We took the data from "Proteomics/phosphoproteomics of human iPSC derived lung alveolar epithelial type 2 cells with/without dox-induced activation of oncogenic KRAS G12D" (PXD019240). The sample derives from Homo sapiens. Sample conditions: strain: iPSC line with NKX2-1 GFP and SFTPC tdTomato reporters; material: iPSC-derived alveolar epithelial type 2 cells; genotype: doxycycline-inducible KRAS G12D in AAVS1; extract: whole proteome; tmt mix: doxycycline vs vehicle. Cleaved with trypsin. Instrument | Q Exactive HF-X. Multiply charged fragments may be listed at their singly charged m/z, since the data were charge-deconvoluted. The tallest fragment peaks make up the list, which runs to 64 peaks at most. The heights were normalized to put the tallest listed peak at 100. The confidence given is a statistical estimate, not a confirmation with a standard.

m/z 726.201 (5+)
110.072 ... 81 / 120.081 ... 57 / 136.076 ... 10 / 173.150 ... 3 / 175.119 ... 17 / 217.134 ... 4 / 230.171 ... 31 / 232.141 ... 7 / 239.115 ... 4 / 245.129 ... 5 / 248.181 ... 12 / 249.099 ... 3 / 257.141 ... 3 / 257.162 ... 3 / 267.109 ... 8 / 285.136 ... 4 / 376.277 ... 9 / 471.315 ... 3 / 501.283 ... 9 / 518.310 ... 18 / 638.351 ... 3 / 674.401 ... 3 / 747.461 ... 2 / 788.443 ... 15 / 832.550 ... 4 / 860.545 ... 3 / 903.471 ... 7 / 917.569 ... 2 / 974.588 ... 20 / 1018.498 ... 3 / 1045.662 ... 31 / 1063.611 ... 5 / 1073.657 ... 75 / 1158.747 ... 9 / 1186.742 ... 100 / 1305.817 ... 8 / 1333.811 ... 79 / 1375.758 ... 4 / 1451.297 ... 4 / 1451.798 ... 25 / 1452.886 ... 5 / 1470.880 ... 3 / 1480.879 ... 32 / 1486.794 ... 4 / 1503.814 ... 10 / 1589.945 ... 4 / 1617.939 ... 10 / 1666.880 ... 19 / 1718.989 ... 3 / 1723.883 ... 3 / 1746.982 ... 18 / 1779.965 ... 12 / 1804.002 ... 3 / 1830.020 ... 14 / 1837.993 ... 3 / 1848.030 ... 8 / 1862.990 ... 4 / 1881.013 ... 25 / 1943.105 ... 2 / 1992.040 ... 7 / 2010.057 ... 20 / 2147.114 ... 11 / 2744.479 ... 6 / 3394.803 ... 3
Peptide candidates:
* [+229.1629]-K[+229.1629]C[+57.0215]IGGVIFFHETLYQK[+229.1629]DDNGVPFVR (prob. 99%)
Mods: a TMT 6/10/11-plex tag on the N-terminus, a TMT 6/10/11-plex tag on K1, carbamidomethylation on C2 and a TMT 6/10/11-plex tag on K16 | Theoretical neutral mass: 3625.9688 Da | Share of listed intensity explained: 90% | Bond coverage: 20 of 24 | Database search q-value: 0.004 | Organism: Homo sapiens | Observed mass: 3625.969 Da
Annotated peaks:
110.07: Imm-H
120.08: Imm-F
136.08: Imm-Y
175.12: y1
217.13: internal PF-CO
230.17: tag ion
239.12: internal HE-CO
245.13: internal PF
249.10: internal HE-H2O
257.14: internal FH-CO
257.16: y2-NH3
267.11: internal HE
285.14: internal FH
501.28: y4-NH3
518.31: y4
674.40: y6
747.46: b2
788.44: y7
832.55: a3
860.55: b3
903.47: y8
917.57: b4
974.59: b5
1018.50: y9
1045.66: a6
1073.66: b6
1158.75: a7
1186.74: b7
1305.82: a8
1333.81: b8
1375.76: y10
1452.89: a9
1480.88: b9
1486.79: y11-NH3
1503.81: y11
1589.95: a10
1617.94: b10
1666.88: y12
1718.99: a11
1746.98: b11
1779.97: y13
1830.02: b12-H2O
1848.03: b12
1862.99: y14-H2O
1881.01: y14
1943.11: b13-H2O
1992.04: y15-H2O
2010.06: y15
2147.11: y16